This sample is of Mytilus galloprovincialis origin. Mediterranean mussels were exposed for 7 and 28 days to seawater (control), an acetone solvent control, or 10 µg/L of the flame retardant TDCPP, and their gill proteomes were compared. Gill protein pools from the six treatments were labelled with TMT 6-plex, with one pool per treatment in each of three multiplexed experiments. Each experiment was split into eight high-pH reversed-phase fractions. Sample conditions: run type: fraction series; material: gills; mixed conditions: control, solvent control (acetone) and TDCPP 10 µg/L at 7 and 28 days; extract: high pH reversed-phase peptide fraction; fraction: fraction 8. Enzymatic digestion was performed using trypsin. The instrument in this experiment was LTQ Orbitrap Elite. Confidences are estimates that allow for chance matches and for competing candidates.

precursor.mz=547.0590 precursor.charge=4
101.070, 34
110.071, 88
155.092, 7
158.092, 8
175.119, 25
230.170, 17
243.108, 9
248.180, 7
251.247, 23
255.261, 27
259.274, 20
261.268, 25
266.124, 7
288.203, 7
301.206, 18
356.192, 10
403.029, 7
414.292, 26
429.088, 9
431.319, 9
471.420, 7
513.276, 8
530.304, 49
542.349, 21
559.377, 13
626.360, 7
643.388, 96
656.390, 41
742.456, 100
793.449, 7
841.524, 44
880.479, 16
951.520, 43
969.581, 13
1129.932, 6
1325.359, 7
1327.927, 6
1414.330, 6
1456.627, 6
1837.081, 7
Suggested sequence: (tmt)-ALQNHSAHQQVVLNQLR, probability 0.99
Modifications: a TMT 6/10/11-plex tag on the N-terminus | Chemical formula: C91[13C]4H158N31[15N]O27 | Precursor error: -0.4 ppm | Cleavages seen: 14 of 16 | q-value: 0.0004 | Organism: Mytilus galloprovincialis | Neutral mass: 2184.207 Da | Stretches of unproven order: H8-Q9, N14-Q15
Peak annotations: 742.456 = y6, 643.388 = y5, 110.071 = immonium H, 530.304 = y4, 841.524 = y7, 951.520 = b7, 656.390 = b4, 101.070 = immonium Q, 414.292 = b2, 175.119 = y1, 542.349 = b3, 301.206 = b1, 230.170 = intact tag, 880.479 = b6, 969.581 = y8, 356.192 = int(LQN), 243.108 = int(QN), 513.276 = y4-NH3, 158.092 = y1-NH3, 793.449 = b5, 266.124 = int(HQ), 626.360 = y5-NH3, 288.203 = y2